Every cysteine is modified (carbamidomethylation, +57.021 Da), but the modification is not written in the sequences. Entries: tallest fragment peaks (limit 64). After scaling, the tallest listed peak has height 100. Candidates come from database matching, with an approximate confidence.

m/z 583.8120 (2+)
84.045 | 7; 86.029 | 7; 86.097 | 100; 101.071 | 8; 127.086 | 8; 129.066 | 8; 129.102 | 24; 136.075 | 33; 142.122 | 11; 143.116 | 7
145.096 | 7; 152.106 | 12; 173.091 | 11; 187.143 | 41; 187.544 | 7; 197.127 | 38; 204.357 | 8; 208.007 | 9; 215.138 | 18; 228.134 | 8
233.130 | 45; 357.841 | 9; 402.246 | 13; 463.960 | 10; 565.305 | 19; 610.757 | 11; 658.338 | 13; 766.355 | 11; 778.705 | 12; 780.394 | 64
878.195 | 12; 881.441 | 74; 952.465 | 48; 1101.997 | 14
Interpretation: LTATSQYLGGR (prob. 99%)
Chemical formula: C50H83N15O17
Error: +0.3 ppm
Bond coverage: 5 of 10
Residues whose order the peaks leave open: L1-T2, S5-Q6, L8-R11
Assignments: {"84.045": "imm(Q-NH3)", "86.097": "imm(L/I)", "101.071": "imm(Q)", "136.075": "imm(Y)", "145.096": "int TA-CO", "173.091": "int TA", "187.143": "a2", "197.127": "b2-H2O", "215.138": "b2", "228.134": "int LGG", "402.246": "y4", "565.305": "y5", "780.394": "y7", "881.441": "y8"}

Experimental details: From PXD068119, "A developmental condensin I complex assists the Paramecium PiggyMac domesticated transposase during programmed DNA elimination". Sampled organism(s): Paramecium tetraurelia. The proteins were cleaved with trypsin. Mass spectrometer: timsTOF Pro 2.